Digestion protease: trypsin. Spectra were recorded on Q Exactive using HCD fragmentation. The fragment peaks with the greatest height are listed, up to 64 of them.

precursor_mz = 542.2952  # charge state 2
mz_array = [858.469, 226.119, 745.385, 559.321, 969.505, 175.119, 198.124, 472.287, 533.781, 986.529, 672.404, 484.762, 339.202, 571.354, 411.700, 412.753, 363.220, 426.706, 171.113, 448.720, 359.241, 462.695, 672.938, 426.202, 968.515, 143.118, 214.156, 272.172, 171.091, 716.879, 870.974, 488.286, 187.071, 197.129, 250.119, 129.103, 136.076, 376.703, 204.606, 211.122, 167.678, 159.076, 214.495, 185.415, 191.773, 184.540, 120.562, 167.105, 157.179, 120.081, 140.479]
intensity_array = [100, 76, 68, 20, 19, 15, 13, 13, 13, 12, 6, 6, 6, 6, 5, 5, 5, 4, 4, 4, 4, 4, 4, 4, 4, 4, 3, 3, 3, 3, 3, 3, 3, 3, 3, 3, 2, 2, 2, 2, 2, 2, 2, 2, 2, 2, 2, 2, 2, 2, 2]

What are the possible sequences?
PQIGEAEALR
Match confidence: 99%

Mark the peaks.
- 858.469: y8
- 226.119: b2
- 745.385: y7
- 559.321: y5
- 969.505: y9-17
- 175.119: y1
- 198.124: a2
- 533.781: precursor-17^2+
- 986.529: y9
- 484.762: y9-18^2+
- 339.202: b3
- 171.113: internal IG
- 359.241: y3
- 968.515: y9-18
- 143.118: internal IG-28
- 488.286: y4
- 187.071: internal GE
- 159.076: internal GE-28

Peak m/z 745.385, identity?
Assignment for m/z 745.385: y7, i.e. the last 7 residues (GEAEALR), charge 1+.

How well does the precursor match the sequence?
The calculated m/z equals 542.2933; accordingly, the error equals +3.5 ppm.

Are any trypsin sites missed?
No.

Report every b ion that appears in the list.
b2 and b3.